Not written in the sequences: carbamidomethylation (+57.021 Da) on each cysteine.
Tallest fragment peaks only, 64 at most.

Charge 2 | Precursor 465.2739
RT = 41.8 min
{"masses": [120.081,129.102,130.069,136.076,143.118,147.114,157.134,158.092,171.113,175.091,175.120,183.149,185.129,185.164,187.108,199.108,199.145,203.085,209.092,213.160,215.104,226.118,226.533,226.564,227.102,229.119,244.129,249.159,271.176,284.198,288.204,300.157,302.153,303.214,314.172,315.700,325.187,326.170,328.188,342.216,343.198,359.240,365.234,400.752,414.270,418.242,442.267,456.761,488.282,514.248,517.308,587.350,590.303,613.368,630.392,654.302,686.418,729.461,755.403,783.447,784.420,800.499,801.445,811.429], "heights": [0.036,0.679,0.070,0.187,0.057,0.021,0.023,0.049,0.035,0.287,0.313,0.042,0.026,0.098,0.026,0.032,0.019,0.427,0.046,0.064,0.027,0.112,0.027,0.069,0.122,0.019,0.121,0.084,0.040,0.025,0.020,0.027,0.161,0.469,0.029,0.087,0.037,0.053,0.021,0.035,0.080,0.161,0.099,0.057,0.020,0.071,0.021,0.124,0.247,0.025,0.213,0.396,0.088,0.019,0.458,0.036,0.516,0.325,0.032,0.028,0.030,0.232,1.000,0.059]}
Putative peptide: KDVVEAIR [99%]
Elemental formula: C40H72N12O13 | Theoretical neutral mass: 928.5342 Da | Matched intensity: 44% | Bond coverage: 7 of 7 | From protein: Acyl carrier protein (acpP, H9UBW2) | Residues: 66-73 | Protein's organism: Fervidobacterium pennivorans | Specificity: one end was not made by the enzyme
Assigned peaks: 157.134 [internal-AI-CO], 158.092 [y1-NH3], 175.120 [y1], 185.129 [internal-AI], 187.108 [internal-DV-CO], 199.145 [internal-VV], 215.104 [internal-DV], 226.118 [b2-H2O], 227.102 [b2-NH3], 229.119 [internal-VE], 244.129 [b2], 271.176 [y2-NH3], 288.204 [y2], 300.157 [internal-VEA], 314.172 [internal-DVV], 325.187 [b3-H2O], 326.170 [b3-NH3], 328.188 [internal-VVE], 342.216 [y3-NH3], 343.198 [b3], 359.240 [y3], 414.270 [a4], 442.267 [b4], 456.761 [parent-NH3²⁺], 488.282 [y4], 587.350 [y5], 686.418 [y6], 784.420 [y7-NH3], 801.445 [y7]

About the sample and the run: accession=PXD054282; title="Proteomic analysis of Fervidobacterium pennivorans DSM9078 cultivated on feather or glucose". Organism(s): Fervidobacterium pennivorans DSM 9078. Sample conditions: strain: DSM 9078; genome: CP003260. Digestion enzyme: trypsin. The mass spectrometer was Orbitrap Exploris 480.